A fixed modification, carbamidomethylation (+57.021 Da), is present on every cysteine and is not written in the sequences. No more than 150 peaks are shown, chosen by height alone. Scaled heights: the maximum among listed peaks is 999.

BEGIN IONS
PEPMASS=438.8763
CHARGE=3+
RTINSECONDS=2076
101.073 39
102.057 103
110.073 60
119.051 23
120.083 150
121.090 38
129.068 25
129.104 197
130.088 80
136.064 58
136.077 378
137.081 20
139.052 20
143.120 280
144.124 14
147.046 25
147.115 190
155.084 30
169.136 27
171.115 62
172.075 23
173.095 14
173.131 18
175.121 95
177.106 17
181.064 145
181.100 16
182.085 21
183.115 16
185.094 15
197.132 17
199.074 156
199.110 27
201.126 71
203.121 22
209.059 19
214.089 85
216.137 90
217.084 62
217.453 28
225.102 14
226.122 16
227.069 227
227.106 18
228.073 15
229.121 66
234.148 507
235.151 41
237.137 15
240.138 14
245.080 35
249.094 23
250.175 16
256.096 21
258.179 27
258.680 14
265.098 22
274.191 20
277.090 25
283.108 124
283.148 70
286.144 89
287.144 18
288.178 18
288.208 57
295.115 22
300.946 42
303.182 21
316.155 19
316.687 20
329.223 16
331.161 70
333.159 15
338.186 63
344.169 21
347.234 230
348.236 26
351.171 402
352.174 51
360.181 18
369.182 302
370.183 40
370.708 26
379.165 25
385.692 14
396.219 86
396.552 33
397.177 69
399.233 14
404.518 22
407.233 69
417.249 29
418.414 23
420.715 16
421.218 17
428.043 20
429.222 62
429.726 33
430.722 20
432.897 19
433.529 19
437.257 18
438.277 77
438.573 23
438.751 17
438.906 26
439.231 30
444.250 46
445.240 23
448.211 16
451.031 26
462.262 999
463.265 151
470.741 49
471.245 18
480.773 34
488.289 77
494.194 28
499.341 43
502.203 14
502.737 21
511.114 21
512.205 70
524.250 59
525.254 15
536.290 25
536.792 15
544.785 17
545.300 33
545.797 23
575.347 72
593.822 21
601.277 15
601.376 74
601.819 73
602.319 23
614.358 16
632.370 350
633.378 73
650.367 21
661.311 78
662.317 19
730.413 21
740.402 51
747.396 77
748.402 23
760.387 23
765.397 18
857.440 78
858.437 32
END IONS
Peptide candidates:
#1 YFM(ox)PVHGEYR	very likely
Modified residues: oxidation on M3 | Calculated mass: 1313.5863 Da | Matched intensity: 16% | Organism: Brochothrix thermosphacta | Precursor neutral mass: 1313.607 Da
Ion assignments: 102.057 is imm(E) | 110.073 is imm(H) | 120.083 is imm(F) | 136.077 is imm(Y) | 137.081 is imm(Y) 13C | 175.121 is y1 | 283.148 is a2 | 331.161 is y5++ | 338.186 is y2 | 420.715 is y7-NH3++ | 421.218 is y7-NH3++ 13C | 429.222 is y7++ | 429.726 is y7++ 13C | 470.741 is y8-CH4SO++ | 471.245 is y8-CH4SO++ 13C | 502.737 is y8++ | 524.250 is y4 | 525.254 is y4 13C | 661.311 is y5 | 662.317 is y5 13C | 760.387 is y6 | 857.440 is y7 | 858.437 is y7 13C

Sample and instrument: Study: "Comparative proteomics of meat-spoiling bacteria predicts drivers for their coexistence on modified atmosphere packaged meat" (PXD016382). Experimental condition: material: bacterial cells; medium: meat simulation medium; time: exponential growth phase. The protein sample was treated with trypsin for digestion. Run on Q Exactive HF-X, fragmented with HCD.